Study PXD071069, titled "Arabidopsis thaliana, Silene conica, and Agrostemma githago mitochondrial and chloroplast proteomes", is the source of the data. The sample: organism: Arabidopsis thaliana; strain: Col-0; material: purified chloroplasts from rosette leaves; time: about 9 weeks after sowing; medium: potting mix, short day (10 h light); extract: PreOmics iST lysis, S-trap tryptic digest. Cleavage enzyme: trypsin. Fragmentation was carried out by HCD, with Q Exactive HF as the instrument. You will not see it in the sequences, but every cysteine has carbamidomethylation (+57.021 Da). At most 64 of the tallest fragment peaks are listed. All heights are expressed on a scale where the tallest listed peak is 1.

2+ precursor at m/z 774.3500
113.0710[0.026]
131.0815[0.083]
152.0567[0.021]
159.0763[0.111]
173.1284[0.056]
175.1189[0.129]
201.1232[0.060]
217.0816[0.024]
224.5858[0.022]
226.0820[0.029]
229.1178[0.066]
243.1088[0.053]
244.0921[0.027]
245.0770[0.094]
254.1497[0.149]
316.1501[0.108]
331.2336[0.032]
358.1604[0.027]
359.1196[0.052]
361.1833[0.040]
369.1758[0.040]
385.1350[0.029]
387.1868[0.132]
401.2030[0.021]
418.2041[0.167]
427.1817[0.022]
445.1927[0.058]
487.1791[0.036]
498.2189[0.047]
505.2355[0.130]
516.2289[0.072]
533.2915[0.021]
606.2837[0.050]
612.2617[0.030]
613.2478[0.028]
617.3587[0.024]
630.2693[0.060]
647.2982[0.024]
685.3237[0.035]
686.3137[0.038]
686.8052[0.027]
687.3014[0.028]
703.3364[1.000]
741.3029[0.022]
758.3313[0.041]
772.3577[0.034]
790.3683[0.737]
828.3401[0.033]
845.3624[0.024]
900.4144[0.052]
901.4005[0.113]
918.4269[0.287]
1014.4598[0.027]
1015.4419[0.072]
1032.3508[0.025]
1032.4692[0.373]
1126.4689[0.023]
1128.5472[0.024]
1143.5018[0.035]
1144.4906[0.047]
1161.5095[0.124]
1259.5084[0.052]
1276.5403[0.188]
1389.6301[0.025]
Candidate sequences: {"ASLDENQSPTSGGER": "firm"}
Modifications: none; Precursor error: -0.3 ppm; Matched intensity: 94%; Bond coverage: 12 of 14; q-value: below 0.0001
Explained peaks: 175.1189 y1, 361.1833 y3, 418.2041 y4, 505.2355 y5, 606.2837 y6, 703.3364 y7, 790.3683 y8, 918.4269 y9, 1032.4692 y10, 1161.5095 y11, 1276.5403 y12, 1389.6301 y13, 159.0763 b2, 387.1868 b4, 516.2289 b5, 630.2693 b6, 758.3313 b7, 845.3624 b8, 685.3237 y7-H2O, 686.3137 y7-NH3, 772.3577 y8-H2O, 900.4144 y9-H2O, 901.4005 y9-NH3, 1014.4598 y10-H2O, 1015.4419 y10-NH3, 1143.5018 y11-H2O, 1144.4906 y11-NH3, 1259.5084 y12-NH3, 686.8052 y13-NH3++, 254.1497 b3-H2O, 369.1758 b4-H2O, 498.2189 b5-H2O, 612.2617 b6-H2O, 613.2478 b6-NH3, 741.3029 b7-NH3, 828.3401 b8-NH3, 131.0815 a2, 173.1284 int SL-CO, 201.1232 int SL, 217.0816 int DE-CO, 226.0820 int EN-H2O, 229.1178 int LD, 243.1088 int NQ, 244.0921 int EN, 245.0770 int DE, 316.1501 int SLD, 358.1604 int LDE, 359.1196 int DEN, 445.1927 int SLDE, 487.1791 int DENQ, 687.3014 y13-NH3++ iso1